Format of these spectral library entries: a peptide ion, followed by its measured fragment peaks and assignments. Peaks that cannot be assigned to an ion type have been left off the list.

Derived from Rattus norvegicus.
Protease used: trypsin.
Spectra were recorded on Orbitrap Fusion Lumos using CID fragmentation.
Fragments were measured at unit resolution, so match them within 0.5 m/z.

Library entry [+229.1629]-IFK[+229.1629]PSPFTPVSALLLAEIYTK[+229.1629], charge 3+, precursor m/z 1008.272
376.3		8 "y1"
477.3		14 "y2"
622.4		4 "y3-H2O"
640.4		41 "y3"
641.3		8 "y3 isotope"
689.0		8 "b8 2+"
753.5		21 "y4"
754.5		7 "y4 isotope"
830.8		8 "b11 2+"
847.6		4 "b3"
857.2		11 "b12-H2O 2+"
882.5		29 "y5"
883.5		10 "y5 isotope"
922.8		60 "b13 2+"
953.6		33 "y6"
954.6		14 "y6 isotope"
979.3		80 "b14 2+"
987.7		5 "y16-H2O 2+"
996.7		8 "y16 2+"
1035.9		67 "b15 2+"
1066.7		19 "y7"
1067.7		10 "y7 isotope"
1071.4		66 "b16 2+"
1135.9		100 "b17 2+"
1179.7		8 "y8"
1180.8		6 "y8 isotope"
1192.2		31 "b18 2+"
1274.1		39 "b19 2+"
1274.8		5 "y9-H2O"
1292.8		4 "y9"
1324.6		35 "b20 2+"
1376.8		5 "b8"
P(correct): 0.99

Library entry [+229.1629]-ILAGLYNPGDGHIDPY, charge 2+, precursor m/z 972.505
456.3		7 "b2"
527.4		10 "b3"
528.4		4 "b3 isotope"
584.4		9 "b4"
585.4		4 "b4 isotope"
697.5		21 "b5"
698.4		7 "b5 isotope"
701.3		13 "y6"
702.3		8 "y6 isotope"
719.7		95 "b12 2+"
776.3		77 "b13 2+"
833.4		100 "b14 2+"
860.6		23 "b6"
974.6		8 "b7"
1243.7		22 "b10"
1300.7		12 "b11"
P(correct): 0.99